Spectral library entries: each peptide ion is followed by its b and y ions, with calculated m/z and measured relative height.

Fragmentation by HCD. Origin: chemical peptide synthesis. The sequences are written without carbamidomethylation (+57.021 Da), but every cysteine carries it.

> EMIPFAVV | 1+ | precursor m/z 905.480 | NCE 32
217.1547 : 6 = y2
261.0904 : 54 = b2
288.1918 : 6 = y3
374.1744 : 10 = b3
435.2602 : 5 = y4
471.2272 : 7 = b4
532.3130 : 100 = y5
618.2956 : 2 = b5
645.3970 : 9 = y6
689.3327 : 12 = b6
788.4011 : 4 = b7

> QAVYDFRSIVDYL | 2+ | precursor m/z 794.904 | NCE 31
132.1019 : 16 = y1
200.1030 : 87 = b2
295.1652 : 76 = y2
299.1714 : 84 = b3
410.1922 : 5 = y3
462.2347 : 4 = b4
509.2606 : 5 = y4
540.7773 : 4 = b9++
577.2617 : 3 = b5
590.3115 : 3 = b10++
647.8250 : 15 = b11++
729.3566 : 8 = b12++
865.4778 : 12 = y7
880.4312 : 3 = b7
967.4632 : 5 = b8
1012.5462 : 76 = y8
1080.5472 : 24 = b9
1127.5731 : 44 = y9
1179.6157 : 35 = b10
1290.6365 : 100 = y10
1294.6426 : 47 = b11
1389.7048 : 64 = y11
1460.7421 : 12 = y12

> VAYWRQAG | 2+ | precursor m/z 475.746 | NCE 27
147.0764 : 3 = y2
171.1128 : 33 = b2
334.1761 : 5 = b3
390.6930 : 23 = y6++
402.7112 : 2 = b6++
431.2361 : 16 = y4
438.2298 : 1 = b7++
617.3154 : 47 = y5
676.3566 : 2 = b5
780.3787 : 100 = y6
804.4152 : 3 = b6
851.4158 : 46 = y7

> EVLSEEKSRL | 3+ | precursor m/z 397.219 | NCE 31
132.1019 : 5 = y1
288.2030 : 5 = y2
316.6899 : 9 = y5++
375.2350 : 27 = y3
381.2112 : 6 = y6++
424.7273 : 100 = y7++
481.2693 : 31 = y8++
503.3300 : 31 = y4
632.3726 : 47 = y5
761.4152 : 23 = y6
848.4472 : 30 = y7

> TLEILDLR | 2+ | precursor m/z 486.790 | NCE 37
175.1190 : 13 = y1
215.1390 : 33 = b2
288.2030 : 100 = y2
344.1816 : 6 = b3
403.2299 : 8 = y3
516.3140 : 10 = y4
629.3981 : 19 = y5
758.4407 : 37 = y6
871.5247 : 2 = y7

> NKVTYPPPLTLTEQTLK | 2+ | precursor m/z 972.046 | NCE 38
147.1128 : 27 = y1
243.1452 : 71 = b2
260.1969 : 5 = y2
342.2136 : 62 = b3
361.2445 : 8 = y3
443.2613 : 20 = b4
489.3031 : 7 = y4
606.3246 : 34 = b5
618.3457 : 18 = y5
620.8610 : 16 = y11++
719.3934 : 26 = y6
832.4775 : 9 = y7
933.5251 : 6 = y8
1143.6620 : 33 = y10
1240.7147 : 50 = y11
1337.7675 : 100 = y12